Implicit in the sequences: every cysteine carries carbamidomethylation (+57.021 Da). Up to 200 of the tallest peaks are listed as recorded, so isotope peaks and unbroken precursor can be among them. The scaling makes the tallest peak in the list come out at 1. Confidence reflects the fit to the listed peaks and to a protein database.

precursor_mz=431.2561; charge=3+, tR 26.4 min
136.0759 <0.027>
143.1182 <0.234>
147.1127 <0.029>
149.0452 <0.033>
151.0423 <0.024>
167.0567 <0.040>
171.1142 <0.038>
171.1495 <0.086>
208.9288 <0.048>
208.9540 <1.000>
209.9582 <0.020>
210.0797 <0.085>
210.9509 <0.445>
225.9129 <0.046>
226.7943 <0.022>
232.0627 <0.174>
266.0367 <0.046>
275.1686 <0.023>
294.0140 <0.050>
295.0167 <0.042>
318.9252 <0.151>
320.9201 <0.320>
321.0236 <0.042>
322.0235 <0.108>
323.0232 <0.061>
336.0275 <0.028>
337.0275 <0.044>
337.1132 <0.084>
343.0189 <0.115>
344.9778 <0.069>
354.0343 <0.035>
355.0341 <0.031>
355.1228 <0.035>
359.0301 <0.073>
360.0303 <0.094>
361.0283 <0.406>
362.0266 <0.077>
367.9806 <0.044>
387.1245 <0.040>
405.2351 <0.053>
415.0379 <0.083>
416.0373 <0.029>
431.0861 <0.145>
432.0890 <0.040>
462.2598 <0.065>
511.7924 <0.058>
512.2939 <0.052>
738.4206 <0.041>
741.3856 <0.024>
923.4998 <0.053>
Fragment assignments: 147.1127 = y1 | 738.4206 = y7 | 405.2351 = y8++ | 923.4998 = y9 | 462.2598 = y9++ | 511.7924 = y10++ | 171.1142 = b2 | 143.1182 = a2 | 512.2939 = y10++ iso1
Top hit: GLVVNAGHGLNLK (very likely)
Molecular formula: C57H98N18O16
Bond coverage: 6 of 12
Precursor neutral mass: 1290.746 Da
Order taken from the database: G1-L2, G7-L12

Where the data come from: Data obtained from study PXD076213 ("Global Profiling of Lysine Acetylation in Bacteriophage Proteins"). The peptides result from digestion with trypsin. Mass spectrometer Q Exactive HF, fragmentation HCD.